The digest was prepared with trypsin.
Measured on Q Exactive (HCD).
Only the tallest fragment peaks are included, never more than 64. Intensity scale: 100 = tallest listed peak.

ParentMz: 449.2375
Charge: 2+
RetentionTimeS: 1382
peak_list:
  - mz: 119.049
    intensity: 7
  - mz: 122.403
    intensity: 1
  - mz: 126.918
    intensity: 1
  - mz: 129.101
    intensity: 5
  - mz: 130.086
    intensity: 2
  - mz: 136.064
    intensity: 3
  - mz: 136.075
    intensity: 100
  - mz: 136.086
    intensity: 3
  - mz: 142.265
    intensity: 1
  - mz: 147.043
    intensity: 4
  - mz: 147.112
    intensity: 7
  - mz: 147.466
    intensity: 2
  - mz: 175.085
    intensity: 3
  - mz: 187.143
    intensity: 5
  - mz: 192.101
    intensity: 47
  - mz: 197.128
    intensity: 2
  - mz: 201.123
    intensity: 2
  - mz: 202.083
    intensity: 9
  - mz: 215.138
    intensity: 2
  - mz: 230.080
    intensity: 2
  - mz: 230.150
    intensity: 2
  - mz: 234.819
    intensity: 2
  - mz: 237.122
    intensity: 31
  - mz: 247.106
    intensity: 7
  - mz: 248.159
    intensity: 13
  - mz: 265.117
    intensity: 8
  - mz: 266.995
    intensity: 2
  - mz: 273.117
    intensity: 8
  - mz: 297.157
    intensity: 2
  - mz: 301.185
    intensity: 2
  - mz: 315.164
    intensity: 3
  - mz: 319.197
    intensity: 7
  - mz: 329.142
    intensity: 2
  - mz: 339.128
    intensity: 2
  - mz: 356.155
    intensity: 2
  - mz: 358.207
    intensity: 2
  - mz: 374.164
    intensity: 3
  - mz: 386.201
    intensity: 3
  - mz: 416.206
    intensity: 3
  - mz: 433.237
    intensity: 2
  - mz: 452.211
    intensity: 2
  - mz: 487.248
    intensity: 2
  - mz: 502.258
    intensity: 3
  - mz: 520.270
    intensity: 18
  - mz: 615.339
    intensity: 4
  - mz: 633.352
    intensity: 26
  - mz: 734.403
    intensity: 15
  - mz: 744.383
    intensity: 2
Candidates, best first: {"YTLSNATK": "firm"}
Modifications: none
Chemical formula: C39H64N10O14
Monoisotopic mass: 896.4603 Da
Error: +0.1 ppm
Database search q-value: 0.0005
Neutral mass: 896.460 Da
Identified fragments: 129.10: y1-H2O, 130.09: y1-NH3, 136.08: immonium Y, 147.11: y1, 187.14: TL-CO internal, 197.13: TL-H2O internal, 201.12: LS internal, 215.14: TL internal, 230.15: y2-H2O, 237.12: a2, 247.11: b2-H2O, 248.16: y2, 265.12: b2, 273.12: SNA internal, 297.16: LSN-H2O internal, 301.19: y3-H2O, 315.16: LSN internal, 319.20: y3, 374.16: SNAT internal, 386.20: LSNA internal, 416.21: y4-NH3, 433.24: y4, 502.26: y5-H2O, 520.27: y5, 615.34: y6-H2O, 633.35: y6, 734.40: y7